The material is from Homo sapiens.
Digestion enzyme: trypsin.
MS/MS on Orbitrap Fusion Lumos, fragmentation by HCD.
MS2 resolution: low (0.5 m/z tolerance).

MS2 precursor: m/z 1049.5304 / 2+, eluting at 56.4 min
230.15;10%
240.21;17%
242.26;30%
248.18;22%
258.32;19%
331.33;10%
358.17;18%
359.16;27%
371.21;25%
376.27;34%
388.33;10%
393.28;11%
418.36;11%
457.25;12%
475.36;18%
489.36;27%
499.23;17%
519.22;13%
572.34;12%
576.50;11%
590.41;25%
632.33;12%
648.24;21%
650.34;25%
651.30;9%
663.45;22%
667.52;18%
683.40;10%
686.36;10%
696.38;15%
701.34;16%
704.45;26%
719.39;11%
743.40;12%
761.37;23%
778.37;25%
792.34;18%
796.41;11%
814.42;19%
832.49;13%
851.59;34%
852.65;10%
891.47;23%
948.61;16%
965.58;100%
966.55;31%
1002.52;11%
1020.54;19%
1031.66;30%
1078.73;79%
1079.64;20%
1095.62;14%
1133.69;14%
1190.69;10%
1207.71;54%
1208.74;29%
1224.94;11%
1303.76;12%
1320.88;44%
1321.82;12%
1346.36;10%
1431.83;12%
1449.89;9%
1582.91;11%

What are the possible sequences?
IQEKC[Trioxidation]QLEINFNTLQTK (confidence 0.90)

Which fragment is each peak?
248.18 [y2], 376.27 [y3], 489.36 [y4], 590.41 [y5], 704.45 [y6], 851.59 [y7], 965.58 [y8], 1078.73 [y9], 1207.71 [y10], 1320.88 [y11], 242.26 [b2], 371.21 [b3], 499.23 [b4], 650.34 [b5], 778.37 [b6], 891.47 [b7], 1020.54 [b8], 1133.69 [b9], 359.16 [y3-NH3], 1190.69 [y10-NH3], 1303.76 [y11-NH3], 1431.83 [y12-NH3], 632.33 [b5-H2O], 761.37 [b6-NH3], 1002.52 [b8-H2O], 651.30 [b5 iso1], 852.65 [y7 iso1], 966.55 [y8 iso1], 1079.64 [y9 iso1], 1208.74 [y10 iso1], 1321.82 [y11 iso1]

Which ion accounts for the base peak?
Peak at m/z 965.58, assigned y8: the last 8 residues (NFNTLQTK), charge 1+.

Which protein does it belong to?
Alpha-actinin-3 (ACTN3, Q08043), residues 342 to 358.

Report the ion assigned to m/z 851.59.
m/z 851.59 is assigned as y7, that is, the last 7 residues (FNTLQTK), charge 1+.

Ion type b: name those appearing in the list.
b2, b3, b4, b5, b6, b7, b8 and b9.